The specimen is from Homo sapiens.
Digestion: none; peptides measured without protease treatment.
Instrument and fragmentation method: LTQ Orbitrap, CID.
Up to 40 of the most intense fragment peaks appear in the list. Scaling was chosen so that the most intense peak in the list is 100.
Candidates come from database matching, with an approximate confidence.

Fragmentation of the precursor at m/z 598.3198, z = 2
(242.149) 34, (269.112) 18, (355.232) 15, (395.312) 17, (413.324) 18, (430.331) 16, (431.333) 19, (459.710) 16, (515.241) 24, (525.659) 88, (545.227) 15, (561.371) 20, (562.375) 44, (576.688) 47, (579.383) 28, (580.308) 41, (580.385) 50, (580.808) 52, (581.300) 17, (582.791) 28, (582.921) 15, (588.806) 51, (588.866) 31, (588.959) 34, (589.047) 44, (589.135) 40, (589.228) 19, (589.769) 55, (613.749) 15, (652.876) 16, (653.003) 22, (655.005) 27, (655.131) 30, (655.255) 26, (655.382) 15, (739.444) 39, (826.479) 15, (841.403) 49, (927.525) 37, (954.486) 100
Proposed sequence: IQIKQQSTSY 99%
Molecular formula: C52H86N14O18; Backbone bonds with an ion: 5 of 9; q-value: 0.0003; Protein match: Thyroid receptor-interacting protein 11 (TRIP11, Q15643); Location: 87-96; Organism: Homo sapiens; Neutral mass: 1194.625 Da; Order not fixed by the main ion series: I1-Q2, K4-Q6, S9-Y10
Ions assigned: b2+ (242.149), y2+ (269.112), b3+ (355.232), b6+ (739.444), b7+ (826.479), y7+ (841.403), b8+ (927.525), y8+ (954.486)